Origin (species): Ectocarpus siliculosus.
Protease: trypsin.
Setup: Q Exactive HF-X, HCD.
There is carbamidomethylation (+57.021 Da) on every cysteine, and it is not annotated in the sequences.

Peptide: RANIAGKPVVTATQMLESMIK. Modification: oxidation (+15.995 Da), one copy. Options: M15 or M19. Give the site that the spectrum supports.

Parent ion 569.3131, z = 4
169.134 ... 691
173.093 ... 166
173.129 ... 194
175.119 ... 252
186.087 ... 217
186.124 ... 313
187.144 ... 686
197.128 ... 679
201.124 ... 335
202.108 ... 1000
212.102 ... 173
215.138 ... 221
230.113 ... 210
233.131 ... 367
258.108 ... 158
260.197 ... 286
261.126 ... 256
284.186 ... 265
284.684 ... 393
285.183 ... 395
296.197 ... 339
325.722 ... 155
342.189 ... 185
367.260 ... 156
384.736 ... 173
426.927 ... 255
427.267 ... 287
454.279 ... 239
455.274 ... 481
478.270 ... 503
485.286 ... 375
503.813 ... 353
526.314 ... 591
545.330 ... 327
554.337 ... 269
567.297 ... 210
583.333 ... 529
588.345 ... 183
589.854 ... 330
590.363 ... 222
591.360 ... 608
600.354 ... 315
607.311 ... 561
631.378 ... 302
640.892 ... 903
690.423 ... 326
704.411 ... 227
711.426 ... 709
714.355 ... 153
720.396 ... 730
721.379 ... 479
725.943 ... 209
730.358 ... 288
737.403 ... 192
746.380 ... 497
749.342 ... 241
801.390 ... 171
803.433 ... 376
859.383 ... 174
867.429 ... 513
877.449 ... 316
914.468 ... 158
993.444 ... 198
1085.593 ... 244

The location is M15: RANIAGKPVVTATQM[Oxidation]LESMIK. The observation of y(4) at 478.270, y(5) at 607.311 and y(6) at 720.396 is consistent with M15 and inconsistent with M19.

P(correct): 99%
Peaks accounted for:
260.197 y(2)
296.197 internal PVV
342.189 b(3)
454.279 b(9)²⁺
455.274 b(4)
478.270 y(4)
503.813 b(10)²⁺
526.314 b(5)
545.330 b(11)-H2O²⁺
554.337 b(11)²⁺
583.333 b(6)
589.854 b(12)²⁺
607.311 y(5)
631.378 b(13)-H2O²⁺
704.411 b(14)²⁺
711.426 b(7)
720.396 y(6)
803.433 y(7)-CH4SO
867.429 y(7)